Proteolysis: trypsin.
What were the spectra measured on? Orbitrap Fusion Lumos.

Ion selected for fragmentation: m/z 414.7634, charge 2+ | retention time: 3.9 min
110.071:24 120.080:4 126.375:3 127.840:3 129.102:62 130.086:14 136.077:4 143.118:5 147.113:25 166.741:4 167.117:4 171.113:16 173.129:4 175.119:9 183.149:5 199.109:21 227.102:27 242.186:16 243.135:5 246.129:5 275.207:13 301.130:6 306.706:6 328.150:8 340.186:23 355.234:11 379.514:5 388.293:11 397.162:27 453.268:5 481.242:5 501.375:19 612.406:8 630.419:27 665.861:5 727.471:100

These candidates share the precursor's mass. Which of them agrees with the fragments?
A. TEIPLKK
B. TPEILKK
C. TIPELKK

It is B, TPEILKK. For the b and y ions, the match counts are 4 for A, 8 for B and 4 for C.

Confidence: confident
Explained peaks: 129.102 = y1-H2O, 130.086 = y1-NH3, 147.113 = y1, 171.113 = a2, 199.109 = b2, 227.102 = int PE, 242.186 = int LK, 243.135 = int EI, 275.207 = y2, 306.706 = y5-H2O 2+, 328.150 = b3, 340.186 = int PEI, 355.234 = y6-H2O 2+, 388.293 = y3, 453.268 = int PEIL, 501.375 = y4, 612.406 = y5-H2O, 630.419 = y5, 727.471 = y6